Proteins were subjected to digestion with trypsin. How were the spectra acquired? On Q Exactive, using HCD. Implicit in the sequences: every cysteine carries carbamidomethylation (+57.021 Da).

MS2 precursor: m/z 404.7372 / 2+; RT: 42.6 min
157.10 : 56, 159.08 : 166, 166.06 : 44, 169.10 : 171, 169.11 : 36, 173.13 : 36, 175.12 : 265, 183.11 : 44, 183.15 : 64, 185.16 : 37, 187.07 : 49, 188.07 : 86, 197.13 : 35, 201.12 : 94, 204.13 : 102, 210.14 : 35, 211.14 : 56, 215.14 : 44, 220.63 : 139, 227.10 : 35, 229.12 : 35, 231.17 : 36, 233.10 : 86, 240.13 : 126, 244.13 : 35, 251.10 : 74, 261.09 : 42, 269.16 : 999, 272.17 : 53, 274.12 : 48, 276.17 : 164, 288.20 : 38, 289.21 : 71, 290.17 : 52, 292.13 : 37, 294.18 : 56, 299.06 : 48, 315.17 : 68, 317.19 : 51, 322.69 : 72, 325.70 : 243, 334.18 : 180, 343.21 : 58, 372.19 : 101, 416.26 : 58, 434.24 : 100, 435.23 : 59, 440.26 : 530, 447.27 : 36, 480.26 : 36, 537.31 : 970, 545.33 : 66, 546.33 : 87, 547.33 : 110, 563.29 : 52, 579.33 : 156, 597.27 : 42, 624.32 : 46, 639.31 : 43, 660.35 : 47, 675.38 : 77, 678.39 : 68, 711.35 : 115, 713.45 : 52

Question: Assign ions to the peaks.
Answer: 159.08 [b2+]; 169.10 [int(PA)]; 175.12 [y1+]; 183.15 [int(IP-CO)]; 211.14 [int(IP)]; 220.63 [y4++]; 269.16 [y5++]; 272.17 [y2+]; 317.19 [y6-NH3++]; 325.70 [y6++]; 343.21 [y3+]; 440.26 [y4+]; 537.31 [y5+]

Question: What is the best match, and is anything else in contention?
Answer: TGIPPAPR
How sure: 0.99
Also possible: none close